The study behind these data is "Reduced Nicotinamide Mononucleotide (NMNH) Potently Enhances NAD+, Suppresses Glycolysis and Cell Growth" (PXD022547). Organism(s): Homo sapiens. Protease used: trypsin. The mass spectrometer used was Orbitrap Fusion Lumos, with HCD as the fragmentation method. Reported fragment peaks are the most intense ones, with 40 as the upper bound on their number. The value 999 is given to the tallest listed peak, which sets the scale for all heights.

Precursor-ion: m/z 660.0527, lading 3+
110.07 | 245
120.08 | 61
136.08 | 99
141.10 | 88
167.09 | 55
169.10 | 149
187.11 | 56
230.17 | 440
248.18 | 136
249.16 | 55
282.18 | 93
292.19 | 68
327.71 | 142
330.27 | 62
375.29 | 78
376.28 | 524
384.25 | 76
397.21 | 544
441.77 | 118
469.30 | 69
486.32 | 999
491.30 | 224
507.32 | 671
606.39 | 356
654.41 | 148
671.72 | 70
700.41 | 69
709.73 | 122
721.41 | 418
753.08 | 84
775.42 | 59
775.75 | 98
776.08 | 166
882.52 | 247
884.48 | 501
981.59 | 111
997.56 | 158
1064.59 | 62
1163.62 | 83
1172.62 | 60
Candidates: {"K[TMT6plex]QPALDVLYDVMK[TMT6plex]": "uncertain", "[TMT6plex]-KQPALDVLYDVMK[TMT6plex]": "uncertain"}
Neutral mass: 1977.136 Da
Fragment ions (top candidate):
136.08  imm. Y
141.10  int. PA-CO
169.10  int. PA
230.17  cleaved tag
282.18  int. PAL
292.19  b3^2+
327.71  b4^2+
330.27  a1
376.28  y1
384.25  b5^2+
397.21  int. PALD
441.77  b6^2+
469.30  b2-NH3
486.32  b2
491.30  b7^2+
507.32  y2
606.39  y3
654.41  b4
721.41  y4
882.52  b6
884.48  y5
981.59  b7
997.56  y6